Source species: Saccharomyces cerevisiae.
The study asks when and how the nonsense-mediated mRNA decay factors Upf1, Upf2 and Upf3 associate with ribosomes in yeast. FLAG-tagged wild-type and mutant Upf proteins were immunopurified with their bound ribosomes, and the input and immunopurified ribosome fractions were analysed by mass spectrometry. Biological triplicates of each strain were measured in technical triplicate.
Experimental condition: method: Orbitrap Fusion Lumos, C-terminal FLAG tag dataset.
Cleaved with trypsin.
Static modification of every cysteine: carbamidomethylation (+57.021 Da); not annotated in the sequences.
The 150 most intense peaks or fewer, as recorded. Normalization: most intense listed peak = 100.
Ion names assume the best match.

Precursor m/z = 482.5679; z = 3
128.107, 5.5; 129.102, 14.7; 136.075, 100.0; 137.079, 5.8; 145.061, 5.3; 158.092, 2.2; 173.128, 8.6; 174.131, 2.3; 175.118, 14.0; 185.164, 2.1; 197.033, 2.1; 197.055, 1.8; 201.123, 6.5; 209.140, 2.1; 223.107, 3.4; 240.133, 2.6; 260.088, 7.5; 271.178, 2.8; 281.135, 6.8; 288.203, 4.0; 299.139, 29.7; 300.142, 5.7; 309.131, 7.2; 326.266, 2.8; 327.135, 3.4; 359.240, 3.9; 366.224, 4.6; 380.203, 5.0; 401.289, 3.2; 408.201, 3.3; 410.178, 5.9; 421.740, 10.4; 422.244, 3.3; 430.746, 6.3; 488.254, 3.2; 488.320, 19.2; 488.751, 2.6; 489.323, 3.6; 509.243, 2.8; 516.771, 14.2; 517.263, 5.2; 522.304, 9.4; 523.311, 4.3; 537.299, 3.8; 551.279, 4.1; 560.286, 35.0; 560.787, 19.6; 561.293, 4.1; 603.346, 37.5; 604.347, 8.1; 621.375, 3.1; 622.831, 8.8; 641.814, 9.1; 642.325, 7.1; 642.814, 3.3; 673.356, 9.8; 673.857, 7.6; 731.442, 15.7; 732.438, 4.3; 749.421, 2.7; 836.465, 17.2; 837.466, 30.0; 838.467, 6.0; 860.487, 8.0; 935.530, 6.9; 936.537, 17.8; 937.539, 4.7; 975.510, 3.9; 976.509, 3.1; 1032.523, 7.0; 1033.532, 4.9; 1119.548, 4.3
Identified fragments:
ion	m/z
y(1)	175.118
y(2)	288.203
y(3)	401.289
y(4)	488.320
y(5)	603.346
y(6)	731.442
y(6)²⁺	366.224
y(7)	860.487
y(7)²⁺	430.746
y(8)	975.510
y(8)²⁺	488.254
y(9)	1032.523
y(9)²⁺	516.771
y(10)	1119.548
y(10)²⁺	560.286
y(11)²⁺	641.814
b(2)	327.135
y(1)-NH3	158.092
y(2)-NH3	271.178
y(7)-H2O²⁺	421.740
y(10)-H2O²⁺	551.279
a(2)	299.139
int SG	145.061
int SL-CO	173.128
int SL	201.123
int SGD	260.088
imm Y	136.075
imm Y 13C	137.079
int SL-CO 13C	174.131
a(2) 13C	300.142
y(7)-H2O²⁺ 13C	422.244
y(8)²⁺ 13C	488.751
y(4) 13C	489.323
y(10)²⁺ 13C	560.787
y(10)²⁺ 13C2	561.293
y(5) 13C	604.347
y(8) 13C	976.509
y(9) 13C	1033.532
ID: YYSGDEKDSLIR (very strong)
Modified residues: none
Elemental formula: C63H96N16O23
Calculated monoisotopic mass: 1444.6834 Da
Mass error: -1.1 ppm
Share of listed intensity explained: 66%
Cleavages seen: 11 of 11
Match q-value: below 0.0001
Precursor neutral mass: 1444.682 Da
Order not shown by the fragments: none